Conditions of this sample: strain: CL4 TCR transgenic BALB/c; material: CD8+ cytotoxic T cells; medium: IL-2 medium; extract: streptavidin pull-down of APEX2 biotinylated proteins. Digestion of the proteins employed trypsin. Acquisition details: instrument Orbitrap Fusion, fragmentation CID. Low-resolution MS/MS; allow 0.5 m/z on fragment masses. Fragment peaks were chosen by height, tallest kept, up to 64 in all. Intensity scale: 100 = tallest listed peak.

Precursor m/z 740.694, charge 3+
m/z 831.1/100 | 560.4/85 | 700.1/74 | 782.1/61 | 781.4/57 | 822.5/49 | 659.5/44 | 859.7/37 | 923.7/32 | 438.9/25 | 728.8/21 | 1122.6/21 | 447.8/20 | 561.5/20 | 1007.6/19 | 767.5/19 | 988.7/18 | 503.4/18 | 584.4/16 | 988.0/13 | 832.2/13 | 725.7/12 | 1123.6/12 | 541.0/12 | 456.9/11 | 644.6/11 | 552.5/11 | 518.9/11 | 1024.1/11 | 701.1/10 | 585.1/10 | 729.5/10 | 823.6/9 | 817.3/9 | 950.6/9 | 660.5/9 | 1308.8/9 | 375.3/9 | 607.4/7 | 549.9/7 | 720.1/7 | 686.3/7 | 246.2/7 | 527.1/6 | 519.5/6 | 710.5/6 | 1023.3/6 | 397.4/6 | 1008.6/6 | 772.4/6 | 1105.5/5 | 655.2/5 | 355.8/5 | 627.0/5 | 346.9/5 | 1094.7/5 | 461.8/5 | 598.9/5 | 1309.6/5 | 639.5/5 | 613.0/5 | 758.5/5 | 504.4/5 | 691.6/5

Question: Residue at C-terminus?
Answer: Arginine (R).

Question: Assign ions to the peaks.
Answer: 246.2 is y2 +AR; 375.3 is y3 +E; 503.4 is y5 +GA; 560.4 is y6 +G; 659.5 is y7 +V; 822.5 is y8 +Y; 950.6 is y9 +Q; 1007.6 is y10 +G; 1122.6 is y11 +S[+27.9949]; 1308.8 is y12 +W; 655.2 is y12^2; 552.5 is b3 +[+229.1629]-NAH; 639.5 is b4 +S; 710.5 is b5 +A; 355.8 is b5^2; 456.9 is b7^2 +TT; 549.9 is b8^2 +W; 607.4 is b9^2 +S[+27.9949]; 700.1 is b11^2 +GQ; 781.4 is b12^2 +Y; 831.1 is b13^2 +V; 859.7 is b14^2 +G; 923.7 is b16^2 +GA; 988.0 is b17^2 +E; 397.4 is b2-H2O; 627.0 is b10-H2O^2; 561.5 is y6 13C; 660.5 is y7 13C; 823.6 is y8 13C; 1008.6 is y10 13C; 1123.6 is y11 13C; 1309.6 is y12 13C

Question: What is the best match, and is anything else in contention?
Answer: [+229.1629]-NAHSATTWS[+27.9949]GQYVGGAEAR (0.90)

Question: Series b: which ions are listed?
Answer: b3, b4, b5, b7, b8, b9, b11, b12, b13, b14, b16 and b17.

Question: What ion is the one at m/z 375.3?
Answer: m/z 375.3 is y3: the last 3 residues (EAR), charge 1+.

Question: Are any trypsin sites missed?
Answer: No site was missed.

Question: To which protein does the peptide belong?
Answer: Streptavidin (P22629, Streptomyces avidinii), residues 109 to 127.